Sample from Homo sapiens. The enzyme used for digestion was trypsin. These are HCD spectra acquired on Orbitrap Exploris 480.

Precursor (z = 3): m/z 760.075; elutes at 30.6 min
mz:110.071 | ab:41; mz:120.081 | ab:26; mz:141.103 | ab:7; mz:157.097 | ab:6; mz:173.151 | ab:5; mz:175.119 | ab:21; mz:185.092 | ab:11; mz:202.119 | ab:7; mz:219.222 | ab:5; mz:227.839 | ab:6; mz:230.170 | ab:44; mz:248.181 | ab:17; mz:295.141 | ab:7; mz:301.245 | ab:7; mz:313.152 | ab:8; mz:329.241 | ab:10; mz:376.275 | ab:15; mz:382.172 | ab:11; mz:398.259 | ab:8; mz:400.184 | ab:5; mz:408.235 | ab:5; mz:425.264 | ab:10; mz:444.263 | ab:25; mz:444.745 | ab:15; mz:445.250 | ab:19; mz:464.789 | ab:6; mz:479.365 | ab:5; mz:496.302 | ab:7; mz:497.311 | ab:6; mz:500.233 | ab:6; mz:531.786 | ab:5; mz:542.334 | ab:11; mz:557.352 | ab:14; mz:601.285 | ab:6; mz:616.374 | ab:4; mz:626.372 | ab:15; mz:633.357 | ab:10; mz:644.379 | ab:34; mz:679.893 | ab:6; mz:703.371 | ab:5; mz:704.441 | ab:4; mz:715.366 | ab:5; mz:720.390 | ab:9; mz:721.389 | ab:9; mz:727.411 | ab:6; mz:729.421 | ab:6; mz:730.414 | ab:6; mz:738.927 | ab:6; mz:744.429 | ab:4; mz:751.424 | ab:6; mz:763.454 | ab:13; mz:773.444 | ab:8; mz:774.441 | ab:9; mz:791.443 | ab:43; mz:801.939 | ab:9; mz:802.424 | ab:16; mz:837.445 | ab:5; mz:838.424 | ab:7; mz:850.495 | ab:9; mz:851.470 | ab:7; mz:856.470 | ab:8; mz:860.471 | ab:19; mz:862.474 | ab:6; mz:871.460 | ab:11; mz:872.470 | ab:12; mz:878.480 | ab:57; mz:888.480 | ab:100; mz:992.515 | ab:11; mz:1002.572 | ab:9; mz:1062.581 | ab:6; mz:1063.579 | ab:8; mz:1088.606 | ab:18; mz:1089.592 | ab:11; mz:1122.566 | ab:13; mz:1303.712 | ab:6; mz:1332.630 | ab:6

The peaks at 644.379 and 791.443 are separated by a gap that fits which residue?
The two peaks differ by 147.064; this matches phenylalanine (F), residue mass 147.068.

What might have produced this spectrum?
(+229.16)-VDLSFSPSQSLPASHAHLR [confident, 99%]

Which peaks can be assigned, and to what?
888.480 = y8, 878.480 = b6, 230.170 = whole tag, 791.443 = b5, 110.071 = immonium H, 644.379 = b4, 120.081 = immonium F, 444.263 = b2, 175.119 = y1, 860.471 = b6-H2O, 1088.606 = y10, 444.745 = y8 2+, 626.372 = b4-H2O, 557.352 = b3, 763.454 = a5, 872.470 = y8-NH3 iso1, 185.092 = SP internal, 871.460 = y8-NH3, 633.357 = y5, 329.241 = b1, 425.264 = y3, 850.495 = a6, 720.390 = y6, 313.152 = PSQ internal, 773.444 = b5-H2O, 1063.579 = b8 iso1, 295.141 = PSQ-H2O internal, 301.245 = a1, 496.302 = y4, 157.097 = SP-CO internal, 601.285 = PASHAH internal, 1303.712 = y12, 1062.581 = b8, 400.184 = SPSQ internal, 408.235 = y3-NH3, 703.371 = y6-NH3

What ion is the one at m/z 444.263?
The ion observed at m/z 444.263 is b2. It represents the first 2 residues (VD), charge 1+.

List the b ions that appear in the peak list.
b1, b2, b3, b4, b5, b6 and b8.